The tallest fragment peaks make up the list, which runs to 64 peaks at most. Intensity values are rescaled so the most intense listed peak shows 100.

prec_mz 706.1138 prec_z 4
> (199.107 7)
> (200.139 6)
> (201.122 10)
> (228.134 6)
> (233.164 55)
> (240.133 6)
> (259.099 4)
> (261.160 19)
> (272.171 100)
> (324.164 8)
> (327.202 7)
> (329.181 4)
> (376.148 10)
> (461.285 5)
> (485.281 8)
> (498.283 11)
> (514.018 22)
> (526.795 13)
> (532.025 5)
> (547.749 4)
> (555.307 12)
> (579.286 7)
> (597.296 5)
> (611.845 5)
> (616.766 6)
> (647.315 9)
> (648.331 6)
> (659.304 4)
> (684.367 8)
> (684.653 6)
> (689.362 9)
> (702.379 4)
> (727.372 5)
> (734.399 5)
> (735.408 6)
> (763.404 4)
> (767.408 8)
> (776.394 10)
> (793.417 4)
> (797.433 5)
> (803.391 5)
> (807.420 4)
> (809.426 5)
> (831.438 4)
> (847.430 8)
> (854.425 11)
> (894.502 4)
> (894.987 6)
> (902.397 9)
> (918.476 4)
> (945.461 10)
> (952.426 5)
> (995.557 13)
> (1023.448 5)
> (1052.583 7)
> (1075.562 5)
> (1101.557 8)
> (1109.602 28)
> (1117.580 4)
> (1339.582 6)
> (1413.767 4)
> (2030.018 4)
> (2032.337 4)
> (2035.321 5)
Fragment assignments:
684.37: y6
995.56: y9 +PTL
498.28: y9²⁺
1052.58: y10 +G
526.80: y10²⁺
1109.60: y11 +G
555.31: y11²⁺
611.85: y12²⁺ +L
734.40: y15²⁺ +SSA
854.43: y25³⁺
261.16: b2 +FI
952.43: b8-H2O
233.16: a2
228.13: int LGG
329.18: int SALG
Candidates:
1. FIADCYTRLEAASSALGGPTLTHAVTR (strong, 90%)
Modifications: none; Formula: C123H197N35O39S; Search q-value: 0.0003; Protein's organism: Homo sapiens; Precursor neutral mass: 2820.426 Da; Residues whose order the peaks leave open: F1-I2, A3-A12, S13-A15, P19-L21, T22-R27

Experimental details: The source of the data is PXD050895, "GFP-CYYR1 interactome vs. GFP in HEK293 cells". Species: Homo sapiens. Experimental condition: strain: HEK293; material: cell lysate; extract: GFP-Trap affinity pull-down. Enzyme used for proteolysis: trypsin. Fragmentation was carried out by HCD, with Q Exactive HF-X as the instrument.